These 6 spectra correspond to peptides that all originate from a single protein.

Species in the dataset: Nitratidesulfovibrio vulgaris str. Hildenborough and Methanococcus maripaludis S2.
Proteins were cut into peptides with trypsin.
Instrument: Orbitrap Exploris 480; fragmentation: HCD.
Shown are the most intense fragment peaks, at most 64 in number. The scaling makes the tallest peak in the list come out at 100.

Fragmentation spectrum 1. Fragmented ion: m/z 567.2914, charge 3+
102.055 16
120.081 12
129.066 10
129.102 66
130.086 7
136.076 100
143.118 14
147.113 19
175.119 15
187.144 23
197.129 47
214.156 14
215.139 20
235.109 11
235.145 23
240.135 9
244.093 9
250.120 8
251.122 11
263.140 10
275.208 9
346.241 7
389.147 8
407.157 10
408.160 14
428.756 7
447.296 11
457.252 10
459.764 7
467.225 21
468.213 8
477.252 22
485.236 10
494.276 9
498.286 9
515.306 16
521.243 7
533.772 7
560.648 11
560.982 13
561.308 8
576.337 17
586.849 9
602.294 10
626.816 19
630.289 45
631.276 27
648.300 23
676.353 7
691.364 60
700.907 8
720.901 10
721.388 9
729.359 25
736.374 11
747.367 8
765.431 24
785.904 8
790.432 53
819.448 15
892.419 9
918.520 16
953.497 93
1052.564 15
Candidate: QIENYVYVDETAKK [near certain]
Peak assignments:
136.076	imm. Y
953.497	y8
129.102	y1-H2O
691.364	y6
790.432	y7
630.289	b5-H2O
631.276	b5-NH3
729.359	b6-H2O
235.145	internal-YV-CO
648.300	b5
477.252	y8^2+
467.225	b4-H2O
147.113	y1
576.337	y5
102.055	imm. E
1052.564	y9
214.156	a2
447.296	y4
263.140	internal-YV
407.157	internal-ENY
485.236	b4
275.208	y2
244.093	internal-EN
892.419	b7-H2O
389.147	internal-ENY-H2O
468.213	b4-NH3
747.367	b6
130.086	y1-NH3

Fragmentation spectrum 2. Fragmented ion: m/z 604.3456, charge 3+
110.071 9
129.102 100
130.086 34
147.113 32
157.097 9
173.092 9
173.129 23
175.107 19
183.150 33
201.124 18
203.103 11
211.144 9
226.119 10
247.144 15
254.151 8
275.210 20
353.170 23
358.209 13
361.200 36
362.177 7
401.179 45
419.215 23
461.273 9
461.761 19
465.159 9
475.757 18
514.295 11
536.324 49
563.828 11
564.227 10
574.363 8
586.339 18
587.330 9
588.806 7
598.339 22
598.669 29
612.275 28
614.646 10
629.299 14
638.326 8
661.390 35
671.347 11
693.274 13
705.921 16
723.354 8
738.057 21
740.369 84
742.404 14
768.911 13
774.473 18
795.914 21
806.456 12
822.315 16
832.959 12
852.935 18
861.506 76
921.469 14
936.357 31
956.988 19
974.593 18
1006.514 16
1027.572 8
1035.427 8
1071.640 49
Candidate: ERDPNKPISISLGEKK [very likely]
Peak assignments:
129.102	y1-H2O
740.369	b6
861.506	y8
1071.640	y10
536.324	y10^2+
401.179	b3
661.390	y6
130.086	y1-NH3
183.150	internal-PI-CO
147.113	y1
598.669	precursor-NH3^3+
612.275	b5
173.129	internal-IS-CO
419.215	b7^2+
598.339	precursor-H2O^3+
275.210	y2
974.593	y9
475.757	b8^2+
774.473	y7
201.124	internal-IS
705.921	y13^2+
768.911	b14^2+
832.959	b15^2+
211.144	internal-PI
461.273	y4
574.363	y5
362.177	b6-NH3^2+

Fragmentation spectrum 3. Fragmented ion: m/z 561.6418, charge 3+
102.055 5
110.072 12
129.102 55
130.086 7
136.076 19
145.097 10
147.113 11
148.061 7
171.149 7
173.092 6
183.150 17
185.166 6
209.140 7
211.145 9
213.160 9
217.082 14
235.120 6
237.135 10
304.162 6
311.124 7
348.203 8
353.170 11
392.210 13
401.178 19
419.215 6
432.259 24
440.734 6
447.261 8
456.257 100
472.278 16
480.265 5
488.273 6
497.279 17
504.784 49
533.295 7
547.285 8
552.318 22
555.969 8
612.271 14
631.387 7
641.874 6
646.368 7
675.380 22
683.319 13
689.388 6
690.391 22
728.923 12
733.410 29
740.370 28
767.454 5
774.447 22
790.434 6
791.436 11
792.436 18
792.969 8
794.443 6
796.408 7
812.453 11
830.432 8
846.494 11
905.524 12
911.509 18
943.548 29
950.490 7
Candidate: ERDPNKPISISLGEK [near certain]
Peak assignments:
129.102	y1-H2O
733.410	y7
943.548	y9
740.370	b6
401.178	b3
472.278	y9^2+
612.271	b5
147.113	y1
846.494	y8
555.969	precursor-NH3^3+
533.295	y5
130.086	y1-NH3
641.874	y12^2+
419.215	b7^2+
102.055	a1

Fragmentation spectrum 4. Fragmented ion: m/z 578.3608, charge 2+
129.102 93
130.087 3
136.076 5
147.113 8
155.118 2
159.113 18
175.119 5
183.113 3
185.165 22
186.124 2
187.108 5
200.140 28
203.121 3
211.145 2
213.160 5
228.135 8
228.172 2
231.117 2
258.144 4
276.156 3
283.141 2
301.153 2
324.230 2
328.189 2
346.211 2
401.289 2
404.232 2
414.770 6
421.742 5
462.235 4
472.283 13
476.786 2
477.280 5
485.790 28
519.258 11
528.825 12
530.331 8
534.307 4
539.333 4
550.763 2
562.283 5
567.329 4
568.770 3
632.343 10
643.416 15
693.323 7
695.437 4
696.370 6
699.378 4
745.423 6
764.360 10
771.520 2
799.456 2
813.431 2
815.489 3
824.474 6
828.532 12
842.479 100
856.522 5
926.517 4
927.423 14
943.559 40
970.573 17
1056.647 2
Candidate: VIDGKIELIR [near certain]
Peak assignments:
943.559	y8
185.165	a2
643.416	y5
472.283	y8^2+
828.532	y7
528.825	y9^2+
530.331	y4
414.770	y7^2+
175.119	y1
213.160	b2
1056.647	y9
401.289	y3
328.189	b3
301.153	internal-DGK
Likely co-fragmented peptide: SVKPLIGWEK/2 at m/z 578.84, with y1 147.113, b2 187.108, y2 276.156, y3 462.235, y4 519.258, y5 632.343, y6 745.423, y7 842.479, y8 970.573

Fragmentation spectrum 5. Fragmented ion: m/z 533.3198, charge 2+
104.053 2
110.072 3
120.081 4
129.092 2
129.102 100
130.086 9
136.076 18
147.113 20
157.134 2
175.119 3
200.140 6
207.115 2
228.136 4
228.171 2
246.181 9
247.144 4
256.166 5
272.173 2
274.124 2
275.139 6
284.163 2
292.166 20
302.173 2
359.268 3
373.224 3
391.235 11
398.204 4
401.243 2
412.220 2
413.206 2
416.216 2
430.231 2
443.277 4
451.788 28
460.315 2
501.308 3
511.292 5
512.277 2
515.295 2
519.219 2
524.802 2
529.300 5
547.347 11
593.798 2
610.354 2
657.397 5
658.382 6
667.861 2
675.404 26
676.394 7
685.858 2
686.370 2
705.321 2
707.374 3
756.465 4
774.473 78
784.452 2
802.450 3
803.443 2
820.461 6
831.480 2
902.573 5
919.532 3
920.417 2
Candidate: YKVQSTIVK [near certain]
Peak assignments:
129.102	y1-H2O
774.473	y7
451.788	y8^2+
675.404	y6
147.113	y1
292.166	b2
136.076	imm. Y
391.235	b3
547.347	y5
246.181	y2
130.086	y1-NH3
820.461	b7
658.382	y6-NH3
200.140	internal-VQ-CO
275.139	b2-NH3
902.573	y8
657.397	y6-H2O
756.465	y7-H2O
443.277	y8-NH3^2+
228.136	internal-VQ
919.532	b8
802.450	b7-H2O
359.268	y3
707.374	b6
373.224	b3-H2O
416.216	internal-VQST
460.315	y4
430.231	internal-QSTI
524.802	precursor-NH3^2+
401.243	internal-STIV
228.171	y2-H2O
284.163	internal-STI-H2O
302.173	internal-STI

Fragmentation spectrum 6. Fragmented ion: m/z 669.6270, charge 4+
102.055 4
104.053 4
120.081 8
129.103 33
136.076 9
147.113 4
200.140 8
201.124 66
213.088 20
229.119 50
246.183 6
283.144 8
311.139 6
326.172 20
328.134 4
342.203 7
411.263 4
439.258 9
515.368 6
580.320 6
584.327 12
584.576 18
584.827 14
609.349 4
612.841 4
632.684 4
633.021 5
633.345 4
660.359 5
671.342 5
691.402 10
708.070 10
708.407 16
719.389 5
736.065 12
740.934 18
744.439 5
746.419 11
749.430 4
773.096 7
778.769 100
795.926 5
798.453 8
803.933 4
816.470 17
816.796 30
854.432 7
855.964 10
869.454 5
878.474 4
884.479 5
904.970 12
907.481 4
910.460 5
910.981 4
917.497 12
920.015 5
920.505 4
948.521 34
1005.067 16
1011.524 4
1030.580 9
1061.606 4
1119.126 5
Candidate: DIIPDILGKDDVGVRIPDNDVIRK [near certain]
Peak assignments:
778.769	y21^3+
201.124	a2
229.119	b2
948.521	y17^2+
129.103	y1-H2O
326.172	internal-IPD
213.088	internal-PD
740.934	y13^2+
584.576	y21^4+ isotope
816.470	y22^3+
1005.067	y18^2+
708.407	y19^3+ isotope
584.827	y21^4+ 2nd isotope
584.327	y21^4+
746.419	y20^3+
855.964	y15^2+
691.402	y12^2+
708.070	y19^3+
439.258	b4
200.140	y3-NH3^2+
798.453	y14^2+
342.203	b3
515.368	y4
744.439	y6
633.021	y17^3+ isotope
920.015	y16^2+
1119.126	y20^2+
147.113	y1
803.933	b15^2+
1061.606	y19^2+
632.684	y17^3+
411.263	a4

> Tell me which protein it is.
L-threonylcarbamoyladenylate synthase (MMP0186, Q6M0T2, Methanococcus maripaludis).

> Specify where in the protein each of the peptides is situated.
ERDPNKPISISLGEK (59-73), ERDPNKPISISLGEKK (59-74), QIENYVYVDETAKK (75-88), DIIPDILGKDDVGVRIPDNDVIRK (106-129), YKVQSTIVK (173-181), VIDGKIELIR (182-191).

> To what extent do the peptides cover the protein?
Covered residues: 73/206 (35%).